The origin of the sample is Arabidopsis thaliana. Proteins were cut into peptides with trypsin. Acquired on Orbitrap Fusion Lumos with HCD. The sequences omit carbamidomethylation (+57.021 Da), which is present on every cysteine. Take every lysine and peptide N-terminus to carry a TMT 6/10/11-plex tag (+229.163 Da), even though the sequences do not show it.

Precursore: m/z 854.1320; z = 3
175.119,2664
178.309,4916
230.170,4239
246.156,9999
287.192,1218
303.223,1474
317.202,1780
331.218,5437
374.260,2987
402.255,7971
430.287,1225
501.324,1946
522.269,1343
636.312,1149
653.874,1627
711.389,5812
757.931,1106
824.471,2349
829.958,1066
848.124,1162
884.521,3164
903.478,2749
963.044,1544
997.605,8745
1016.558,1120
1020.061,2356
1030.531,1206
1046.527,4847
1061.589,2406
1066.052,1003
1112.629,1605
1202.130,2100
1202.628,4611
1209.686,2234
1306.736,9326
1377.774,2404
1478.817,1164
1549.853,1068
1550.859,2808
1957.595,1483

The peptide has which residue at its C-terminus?
That is arginine (R).

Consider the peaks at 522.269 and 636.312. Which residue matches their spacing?
The spacing of 114.043 matches asparagine (N), whose residue mass is 114.043.

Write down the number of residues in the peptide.
20 residues.

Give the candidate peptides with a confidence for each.
SLAWSEIQTLRPAIENPYSR
ID confidence: 0.99

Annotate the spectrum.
{"y9": 1046.527, "y10": 1202.628, "cleaved tag": 230.170, "b6": 903.478, "y1": 175.119, "b16(2+)": 1020.061, "b3": 501.324, "b1": 317.202, "b15(2+)": 963.044, "y4": 522.269, "b2": 430.287, "y17(2+)": 1030.531, "precursor-H2O(3+)": 848.124, "y5": 636.312, "b7": 1016.558, "b11(2+)": 757.931, "y18(2+)": 1066.052}